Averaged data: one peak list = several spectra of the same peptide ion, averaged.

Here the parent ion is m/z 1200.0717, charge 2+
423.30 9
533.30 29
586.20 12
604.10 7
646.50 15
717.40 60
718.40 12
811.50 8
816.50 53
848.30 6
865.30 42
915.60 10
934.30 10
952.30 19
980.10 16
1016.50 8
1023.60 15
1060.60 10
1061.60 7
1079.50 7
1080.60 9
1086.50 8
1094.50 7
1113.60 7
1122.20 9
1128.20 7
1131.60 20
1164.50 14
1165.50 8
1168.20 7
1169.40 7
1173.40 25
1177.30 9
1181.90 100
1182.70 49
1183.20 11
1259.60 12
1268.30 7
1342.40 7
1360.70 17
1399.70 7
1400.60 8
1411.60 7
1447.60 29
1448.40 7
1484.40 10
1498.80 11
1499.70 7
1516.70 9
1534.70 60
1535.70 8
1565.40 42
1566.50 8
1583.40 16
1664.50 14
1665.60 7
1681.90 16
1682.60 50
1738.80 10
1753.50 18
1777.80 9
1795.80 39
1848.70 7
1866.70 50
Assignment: Q(-17.03)QNSYGGFSSTQDTVVALDALSK 99%
Calculated monoisotopic mass: 2398.1288 Da | Backbone bonds with an ion: 17 of 22 | Protein: Alpha-1-inhibitor 3 (A1i3, P14046) | Location: 1244-1266 | Stretches of unproven order: Q1-Q2, D19-K23
Peaks accounted for: y15 (1534.70), y7 (717.40), y8 (816.50), b16 (1682.60), b18 (1866.70), b8 (865.30), y18 (1795.80), y5 (533.30), y14 (1447.60), y11 (1131.60), b9 (952.30), b17 (1753.50), y13 (1360.70), b15 (1583.40), y19²⁺ (980.10), y16 (1681.90), y20²⁺ (1023.60), y6 (646.50), b16-H2O (1664.50), y12 (1259.60), b5-H2O (586.20), y17 (1738.80), b9-H2O (934.30), y9 (915.60), b14 (1484.40), y21²⁺ (1080.60), y18-H2O (1777.80), y15-H2O (1516.70), b11-H2O (1122.20), y10 (1016.50), y15+i (1535.70), b18-H2O (1848.70), b12 (1268.30), y11-H2O (1113.60), y14+i (1448.40), b5 (604.10), b8-NH3 (848.30)

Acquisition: organism=Rattus norvegicus. Ion dissociation was performed by CID. The fragment scans are low resolution (about ±0.5 m/z).